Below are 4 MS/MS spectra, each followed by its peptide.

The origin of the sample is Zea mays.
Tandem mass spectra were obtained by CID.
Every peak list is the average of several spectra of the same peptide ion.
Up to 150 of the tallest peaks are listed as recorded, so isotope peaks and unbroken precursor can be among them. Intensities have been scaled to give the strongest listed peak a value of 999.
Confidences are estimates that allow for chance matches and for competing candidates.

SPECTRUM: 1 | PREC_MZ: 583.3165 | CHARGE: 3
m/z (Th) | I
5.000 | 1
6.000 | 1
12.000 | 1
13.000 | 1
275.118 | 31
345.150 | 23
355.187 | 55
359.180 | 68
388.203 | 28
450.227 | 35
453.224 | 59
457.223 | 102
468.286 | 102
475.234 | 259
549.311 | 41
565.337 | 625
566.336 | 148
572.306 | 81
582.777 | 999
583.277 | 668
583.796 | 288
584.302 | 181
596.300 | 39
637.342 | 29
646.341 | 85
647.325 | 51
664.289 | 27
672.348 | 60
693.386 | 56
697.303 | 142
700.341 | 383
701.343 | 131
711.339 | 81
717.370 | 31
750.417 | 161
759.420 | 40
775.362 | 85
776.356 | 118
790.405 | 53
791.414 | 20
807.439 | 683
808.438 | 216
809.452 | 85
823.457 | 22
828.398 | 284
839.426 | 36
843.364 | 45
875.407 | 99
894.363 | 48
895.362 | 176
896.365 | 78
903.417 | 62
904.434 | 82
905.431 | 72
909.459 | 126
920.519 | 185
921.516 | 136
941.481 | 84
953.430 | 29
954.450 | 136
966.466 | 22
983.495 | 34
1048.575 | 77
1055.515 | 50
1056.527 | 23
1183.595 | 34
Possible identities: {"HHLSPQQLGGQPPVPR": "99%"}
Annotated peaks:
468.286 → y4
565.337 → y5
693.386 → y6
750.417 → y7
807.439 → y8
920.519 → y9
1048.575 → y10
637.342 → y12 2+
275.118 → b2
388.203 → b3
475.234 → b4
700.341 → b6
828.398 → b7
941.481 → b8
1055.515 → b10
790.405 → y8-NH3
672.348 → y13-NH3 2+
457.223 → b4-H2O
566.336 → y5 isotope
701.343 → b6 isotope
791.414 → y8-NH3 isotope
808.438 → y8 isotope
809.452 → y8 2nd isotope
921.516 → y9 isotope
1056.527 → b10 isotope

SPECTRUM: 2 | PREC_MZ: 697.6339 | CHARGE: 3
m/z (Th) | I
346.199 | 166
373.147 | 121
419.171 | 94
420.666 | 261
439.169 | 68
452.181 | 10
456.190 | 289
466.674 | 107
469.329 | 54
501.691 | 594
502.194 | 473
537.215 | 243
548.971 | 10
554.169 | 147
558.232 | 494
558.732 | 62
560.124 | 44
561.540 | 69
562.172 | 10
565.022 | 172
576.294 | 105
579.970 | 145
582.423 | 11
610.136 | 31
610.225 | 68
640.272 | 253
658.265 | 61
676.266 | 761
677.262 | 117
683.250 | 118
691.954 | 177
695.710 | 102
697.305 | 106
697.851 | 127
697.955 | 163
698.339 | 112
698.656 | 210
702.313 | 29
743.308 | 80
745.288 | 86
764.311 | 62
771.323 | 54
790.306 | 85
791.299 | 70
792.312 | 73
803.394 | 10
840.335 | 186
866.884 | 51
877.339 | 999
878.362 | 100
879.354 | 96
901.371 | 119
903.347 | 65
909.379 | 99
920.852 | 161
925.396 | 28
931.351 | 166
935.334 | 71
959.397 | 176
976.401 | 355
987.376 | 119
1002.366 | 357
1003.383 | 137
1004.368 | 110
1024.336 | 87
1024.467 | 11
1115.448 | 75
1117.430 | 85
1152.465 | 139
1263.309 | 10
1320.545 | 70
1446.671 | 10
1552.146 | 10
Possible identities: {"HFHDAYC[Carbamidomethyl]AIVSNPDDDSK": "90%"}
Annotated peaks:
676.266 → y6
790.306 → y7
877.339 → y8
439.169 → y8 2+
976.401 → y9
1320.545 → y12
537.215 → b4
771.323 → b6
931.351 → b7
1002.366 → b8
501.691 → b8 2+
1115.448 → b9
558.232 → b9 2+
658.265 → y6-H2O
959.397 → y9-NH3
920.852 → b16-NH3 2+
743.308 → a6
903.347 → a7
691.954 → precursor-NH3 3+
502.194 → b8 2+ isotope
558.732 → b9 2+ isotope
677.262 → y6 isotope
791.299 → y7 isotope
1003.383 → b8 isotope

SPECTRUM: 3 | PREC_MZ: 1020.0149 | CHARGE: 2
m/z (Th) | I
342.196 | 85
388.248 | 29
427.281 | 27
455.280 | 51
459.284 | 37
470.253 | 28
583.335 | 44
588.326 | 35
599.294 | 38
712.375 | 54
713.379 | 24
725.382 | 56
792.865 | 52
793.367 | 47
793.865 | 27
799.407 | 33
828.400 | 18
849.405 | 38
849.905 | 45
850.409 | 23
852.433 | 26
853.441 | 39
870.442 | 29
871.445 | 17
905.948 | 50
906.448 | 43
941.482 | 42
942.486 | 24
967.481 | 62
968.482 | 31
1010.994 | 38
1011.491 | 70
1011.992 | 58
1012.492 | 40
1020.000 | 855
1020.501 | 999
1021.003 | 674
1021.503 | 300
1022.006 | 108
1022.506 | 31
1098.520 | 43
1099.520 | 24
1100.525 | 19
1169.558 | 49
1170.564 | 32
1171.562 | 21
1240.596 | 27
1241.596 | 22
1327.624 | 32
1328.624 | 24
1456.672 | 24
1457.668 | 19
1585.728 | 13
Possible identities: {"IDLIQESAAMNQHEAIQK": "99%"}
Annotated peaks:
388.248 → y3
459.284 → y4
588.326 → y5
725.382 → y6
853.441 → y7
967.481 → y8
1098.520 → y9
1169.558 → y10
1240.596 → y11
1327.624 → y12
1456.672 → y13
792.865 → y14 2+
849.405 → y15 2+
905.948 → y16 2+
342.196 → b3
455.280 → b4
583.335 → b5
712.375 → b6
799.407 → b7
870.442 → b8
941.482 → b9
852.433 → b8-H2O
427.281 → a4
1010.994 → precursor-H2O 2+
1011.491 → precursor-NH3 2+
1020.000 → precursor 2+
470.253 → internal DLIQ
713.379 → b6 isotope
793.367 → y14 2+ isotope
793.865 → y14 2+ 2nd isotope
849.905 → y15 2+ isotope
850.409 → y15 2+ 2nd isotope
871.445 → b8 isotope
906.448 → y16 2+ isotope
942.486 → b9 isotope
968.482 → y8 isotope
1011.992 → precursor-NH3 2+ isotope
1012.492 → precursor-NH3 2+ 2nd isotope
1020.501 → precursor 2+ isotope
1021.003 → precursor 2+ 2nd isotope
1021.503 → precursor 2+ 3rd isotope
1099.520 → y9 isotope
1100.525 → y9 2nd isotope
1170.564 → y10 isotope
1171.562 → y10 2nd isotope
1241.596 → y11 isotope
1328.624 → y12 isotope
1457.668 → y13 isotope

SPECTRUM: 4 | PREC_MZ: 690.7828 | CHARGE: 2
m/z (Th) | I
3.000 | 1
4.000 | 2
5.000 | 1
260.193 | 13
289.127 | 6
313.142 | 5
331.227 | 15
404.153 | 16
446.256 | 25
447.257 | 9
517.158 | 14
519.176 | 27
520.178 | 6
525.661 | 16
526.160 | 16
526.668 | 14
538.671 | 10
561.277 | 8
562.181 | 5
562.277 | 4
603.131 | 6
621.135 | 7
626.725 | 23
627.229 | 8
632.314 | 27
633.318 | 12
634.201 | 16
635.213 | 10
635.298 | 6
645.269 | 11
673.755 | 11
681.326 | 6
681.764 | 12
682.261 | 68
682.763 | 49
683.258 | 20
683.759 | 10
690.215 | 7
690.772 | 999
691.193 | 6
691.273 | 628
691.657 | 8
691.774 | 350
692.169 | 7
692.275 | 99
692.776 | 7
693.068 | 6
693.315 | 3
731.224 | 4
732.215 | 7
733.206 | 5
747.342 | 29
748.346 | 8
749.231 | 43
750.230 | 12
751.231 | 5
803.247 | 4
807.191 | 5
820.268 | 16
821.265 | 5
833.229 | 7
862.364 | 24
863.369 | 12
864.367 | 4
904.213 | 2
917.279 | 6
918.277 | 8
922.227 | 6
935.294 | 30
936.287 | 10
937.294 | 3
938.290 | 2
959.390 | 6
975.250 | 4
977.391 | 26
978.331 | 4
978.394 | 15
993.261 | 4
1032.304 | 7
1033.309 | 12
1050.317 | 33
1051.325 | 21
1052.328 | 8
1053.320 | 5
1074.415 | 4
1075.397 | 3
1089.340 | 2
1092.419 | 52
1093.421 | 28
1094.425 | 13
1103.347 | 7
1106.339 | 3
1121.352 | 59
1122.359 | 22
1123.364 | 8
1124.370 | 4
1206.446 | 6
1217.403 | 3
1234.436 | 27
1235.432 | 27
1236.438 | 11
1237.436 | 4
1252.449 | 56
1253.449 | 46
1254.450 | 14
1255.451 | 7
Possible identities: {"KC[Carbamidomethyl]DDDDADDALK": "99%"}
Annotated peaks:
260.193 → y2
331.227 → y3
446.256 → y4
561.277 → y5
632.314 → y6
747.342 → y7
862.364 → y8
977.391 → y9
1092.419 → y10
1252.449 → y11
626.725 → y11 2+
289.127 → b2
404.153 → b3
519.176 → b4
634.201 → b5
749.231 → b6
820.268 → b7
935.294 → b8
1050.317 → b9
525.661 → b9 2+
1121.352 → b10
1234.436 → b11
959.390 → y9-H2O
1074.415 → y10-H2O
1075.397 → y10-NH3
731.224 → b6-H2O
803.247 → b7-NH3
917.279 → b8-H2O
918.277 → b8-NH3
1032.304 → b9-H2O
1103.347 → b10-H2O
1217.403 → b11-NH3
1206.446 → a11
681.764 → precursor-H2O 2+
682.261 → precursor-NH3 2+
690.772 → precursor 2+
447.257 → y4 isotope
520.178 → b4 isotope
526.160 → b9 2+ isotope
526.668 → b9 2+ 2nd isotope
562.277 → y5 isotope
627.229 → y11 2+ isotope
633.318 → y6 isotope
635.213 → b5 isotope
682.763 → precursor-NH3 2+ isotope
683.258 → precursor-NH3 2+ 2nd isotope
683.759 → precursor-NH3 2+ 3rd isotope
691.273 → precursor 2+ isotope
691.774 → precursor 2+ 2nd isotope
692.275 → precursor 2+ 3rd isotope
748.346 → y7 isotope
750.230 → b6 isotope
751.231 → b6 2nd isotope
821.265 → b7 isotope
863.369 → y8 isotope
864.367 → y8 2nd isotope
936.287 → b8 isotope
937.294 → b8 2nd isotope
938.290 → b8 3rd isotope
978.394 → y9 isotope
1051.325 → b9 isotope
1052.328 → b9 2nd isotope
1053.320 → b9 3rd isotope
1093.421 → y10 isotope
1094.425 → y10 2nd isotope
1122.359 → b10 isotope
1123.364 → b10 2nd isotope
1124.370 → b10 3rd isotope
1235.432 → b11 isotope
1236.438 → b11 2nd isotope
1237.436 → b11 3rd isotope
1253.449 → y11 isotope
1254.450 → y11 2nd isotope
1255.451 → y11 3rd isotope